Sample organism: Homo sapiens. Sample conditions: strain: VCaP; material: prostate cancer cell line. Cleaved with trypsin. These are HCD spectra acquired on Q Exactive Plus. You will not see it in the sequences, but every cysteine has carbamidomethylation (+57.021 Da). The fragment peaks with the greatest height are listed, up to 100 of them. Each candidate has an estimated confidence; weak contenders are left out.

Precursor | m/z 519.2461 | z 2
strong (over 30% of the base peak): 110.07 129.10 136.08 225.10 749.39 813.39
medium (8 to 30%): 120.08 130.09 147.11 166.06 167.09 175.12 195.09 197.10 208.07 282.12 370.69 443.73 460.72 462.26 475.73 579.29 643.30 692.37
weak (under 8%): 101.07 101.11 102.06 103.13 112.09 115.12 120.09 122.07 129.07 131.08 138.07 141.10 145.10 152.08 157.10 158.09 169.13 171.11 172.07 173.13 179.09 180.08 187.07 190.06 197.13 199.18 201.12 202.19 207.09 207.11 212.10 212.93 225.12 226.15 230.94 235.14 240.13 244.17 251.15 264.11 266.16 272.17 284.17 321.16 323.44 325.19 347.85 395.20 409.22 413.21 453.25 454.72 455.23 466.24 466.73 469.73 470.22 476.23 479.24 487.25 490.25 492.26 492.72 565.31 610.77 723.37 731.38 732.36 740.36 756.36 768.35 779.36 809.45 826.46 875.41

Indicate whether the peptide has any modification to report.
Yes, it bears oxidation on M6.

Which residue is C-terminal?
Arginine (R).

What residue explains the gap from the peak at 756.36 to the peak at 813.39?
The match is glycine (G): gap 57.03, residue mass 57.02.

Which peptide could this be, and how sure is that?
SHGLSM[+15.9949]AYR (prob. 99%)

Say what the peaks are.
110.07,Imm-H
112.09,Imm-R-NH3
136.08,Imm-Y
158.09,y1-NH3
175.12,y1
197.10,a2
207.09,b2-H2O
225.10,b2
264.11,b3-H2O
282.12,b3
321.16,y2-NH3
395.20,b4
409.22,y3
443.73,y8-CH4SO++
466.73,y8-H2O++
475.73,y8++
487.25,prec-CH4SO++
492.26,y4-CH4SO
579.29,y5-CH4SO
643.30,y5
692.37,y6-CH4SO
749.39,y7-CH4SO
756.36,y6
813.39,y7

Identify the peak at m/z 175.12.
The peak at m/z 175.12 is y1: the last residue (R), charge 1+.

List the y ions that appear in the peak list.
y1, y3, y5, y6, y7 and y8.

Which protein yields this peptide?
Integrator complex subunit 6 (INTS6, Q9UL03), residues 490 to 498.

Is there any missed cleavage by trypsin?
The peptide contains none.